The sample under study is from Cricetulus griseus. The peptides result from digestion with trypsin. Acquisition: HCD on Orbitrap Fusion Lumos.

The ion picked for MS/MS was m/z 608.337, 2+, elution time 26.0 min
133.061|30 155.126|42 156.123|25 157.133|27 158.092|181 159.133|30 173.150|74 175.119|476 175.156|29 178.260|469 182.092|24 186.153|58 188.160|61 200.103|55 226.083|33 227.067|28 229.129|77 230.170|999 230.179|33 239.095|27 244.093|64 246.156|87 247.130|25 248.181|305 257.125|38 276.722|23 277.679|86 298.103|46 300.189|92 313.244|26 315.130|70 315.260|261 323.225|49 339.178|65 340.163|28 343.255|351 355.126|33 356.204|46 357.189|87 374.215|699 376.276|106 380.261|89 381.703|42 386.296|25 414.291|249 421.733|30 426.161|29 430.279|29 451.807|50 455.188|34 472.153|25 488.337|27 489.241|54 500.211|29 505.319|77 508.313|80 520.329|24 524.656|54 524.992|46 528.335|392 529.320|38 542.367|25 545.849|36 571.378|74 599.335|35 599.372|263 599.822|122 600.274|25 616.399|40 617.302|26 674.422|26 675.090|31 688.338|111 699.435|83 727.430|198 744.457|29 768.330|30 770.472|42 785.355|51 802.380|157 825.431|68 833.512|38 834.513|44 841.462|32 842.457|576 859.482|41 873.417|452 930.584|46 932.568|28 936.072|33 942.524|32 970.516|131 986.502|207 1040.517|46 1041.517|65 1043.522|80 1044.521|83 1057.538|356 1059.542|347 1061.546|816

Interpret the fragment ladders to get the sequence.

The 2+ precursor ion, m/z 608.337, has neutral mass 1214.659 Da.

The y-ion series, read from the C-terminus, with a start of 19.018 (water plus a proton):
y1 175.119: +156.101 = R
y2 246.156: +71.037 = A
y3 374.215: +128.059 = Q
y4 489.241: +115.026 = D
y5 617.302: +128.061 = Q
y6 688.338: +71.036 = A
y7 802.380: +114.042 = N
y8 873.417: +71.037 = A
Subtract the last y ion from the whole peptide (MH+): 342.25 = L/I with the terminal +229.16

b ions in order from the N-terminus, measured from a proton (1.007):
b1 343.255: +342.248 = L/I with the terminal +229.16
b2 414.291: +71.036 = A
b3 528.335: +114.044 = N
b4 599.372: +71.037 = A
b5 727.430: +128.058 = Q
b6 842.457: +115.027 = D
b7 970.516: +128.059 = Q
How far from the last b ion to MH+ minus water? 227.14 = a gap consistent with A + R, or L/I + N, or Q + V

[TMT6plex]-LANAQDQAR is the matched peptide, and its calculated mass is 1214.657 Da. The steps do not tell L from I, so the letters chosen there are not shown by the ladders.

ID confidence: 0.99
Annotated peaks: 158.09 is y1-NH3, 175.12 is y1, 200.10 is int AQ, 229.13 is y2-NH3, 230.17 is intact tag, 244.09 is int QD, 246.16 is y2, 257.13 is int ANA, 315.13 is int AQD, 315.26 is a1, 343.26 is b1, 356.20 is y3-H2O, 357.19 is y3-NH3, 374.22 is y3, 386.30 is a2, 414.29 is b2, 489.24 is y4, 528.34 is b3, 571.38 is a4, 599.34 is p-H2O^2, 599.37 is b4, 599.82 is p-NH3^2, 600.27 is y5-NH3, 617.30 is y5, 688.34 is y6, 699.44 is a5, 727.43 is b5, 785.36 is y7-NH3, 802.38 is y7, 825.43 is b6-NH3, 842.46 is b6, 873.42 is y8, 942.52 is a7, 970.52 is b7